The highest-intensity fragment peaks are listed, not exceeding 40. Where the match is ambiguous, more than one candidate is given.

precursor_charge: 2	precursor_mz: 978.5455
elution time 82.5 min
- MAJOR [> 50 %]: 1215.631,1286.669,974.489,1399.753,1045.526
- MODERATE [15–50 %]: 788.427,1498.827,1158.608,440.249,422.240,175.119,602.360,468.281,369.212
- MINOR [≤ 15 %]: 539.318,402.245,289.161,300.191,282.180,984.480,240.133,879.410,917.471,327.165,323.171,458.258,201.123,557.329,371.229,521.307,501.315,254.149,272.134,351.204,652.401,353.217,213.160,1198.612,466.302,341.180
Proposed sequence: ASVSLVIAGLAGEGETVINR, high
Mods: none
Intensity explained: 84%
Backbone bonds with an ion: 14 of 19
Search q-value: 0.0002
Order taken from the database: A1-L5, G14-E15
Explained peaks:
y1 175.119
y2 289.161
y3 402.245
y4 501.315
y5 602.360
y7 788.427
y8 917.471
y9 974.489
y10 1045.526
y11 1158.608
y12 1215.631
y13 1286.669
y14 1399.753
y15 1498.827
b5 458.258
b6 557.329
y2-NH3 272.134
y12-NH3 1198.612
b3-H2O 240.133
b4-H2O 327.165
b5-H2O 440.249
b6-H2O 539.318
b7-H2O 652.401
SL internal 201.123
LV internal 213.160
VSL-H2O internal 282.180
VSL internal 300.191

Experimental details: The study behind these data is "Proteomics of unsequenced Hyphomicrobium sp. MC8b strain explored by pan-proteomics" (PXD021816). Sample organism: Hyphomicrobium sp. MC8b. Conditions of this sample: strain: MC8b; material: cells; medium: mineral minimal medium; time: exponential phase; genome: PRJEB40967. Proteins were proteolysed with trypsin. Spectra from Q Exactive HF.